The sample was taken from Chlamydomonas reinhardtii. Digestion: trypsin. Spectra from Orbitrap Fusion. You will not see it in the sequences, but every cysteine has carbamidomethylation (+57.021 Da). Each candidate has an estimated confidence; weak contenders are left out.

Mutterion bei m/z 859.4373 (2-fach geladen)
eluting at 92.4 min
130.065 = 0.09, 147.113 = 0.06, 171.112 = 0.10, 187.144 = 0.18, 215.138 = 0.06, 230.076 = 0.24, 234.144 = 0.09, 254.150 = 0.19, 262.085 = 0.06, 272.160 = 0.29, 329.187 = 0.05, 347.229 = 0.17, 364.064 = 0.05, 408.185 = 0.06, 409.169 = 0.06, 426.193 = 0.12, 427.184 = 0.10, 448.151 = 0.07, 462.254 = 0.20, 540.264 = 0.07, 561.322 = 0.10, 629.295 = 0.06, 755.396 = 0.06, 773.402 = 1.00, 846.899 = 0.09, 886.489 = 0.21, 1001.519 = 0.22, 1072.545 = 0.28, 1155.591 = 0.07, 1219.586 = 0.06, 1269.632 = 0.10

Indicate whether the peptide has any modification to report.
Yes, the peptide carries oxidation on M6.

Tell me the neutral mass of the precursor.
(m/z − 1.00728) × 2 = 1716.860 Da.

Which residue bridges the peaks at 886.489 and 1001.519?
Here the gap is 115.030, a match for aspartate (D) with its residue mass of 115.027.

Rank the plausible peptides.
VATLNM(ox)ADIPDVDLSK (0.99)

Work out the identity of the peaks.
m/z 147.113: y1
m/z 171.112: b2
m/z 187.144: int(TL-CO)
m/z 215.138: int(TL)
m/z 234.144: y2
m/z 254.150: b3-H2O
m/z 262.085: int(NM(ox))
m/z 272.160: b3
m/z 347.229: y3
m/z 427.184: int(PDVD)
m/z 448.151: int(NM(ox)AD)
m/z 462.254: y4
m/z 540.264: int(PDVDL)
m/z 561.322: y5
m/z 629.295: b6-NH3
m/z 755.396: y7-H2O
m/z 773.402: y7
m/z 886.489: y8
m/z 1001.519: y9
m/z 1072.545: y10
m/z 1155.591: y11-CH4SO
m/z 1219.586: y11
m/z 1269.632: y12-CH4SO

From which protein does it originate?
phosphoglucomutase (alpha-D-glucose-1,6-bisphosphate-dependent) (CHLRE_06g278210v5, A8J8Z1), residues 195 to 210.

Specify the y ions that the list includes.
y1, y2, y3, y4, y5, y7, y8, y9, y10 and y11.

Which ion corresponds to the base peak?
m/z 773.402 represents y7, namely the last 7 residues (PDVDLSK), charge 1+.

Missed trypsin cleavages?
No missed sites.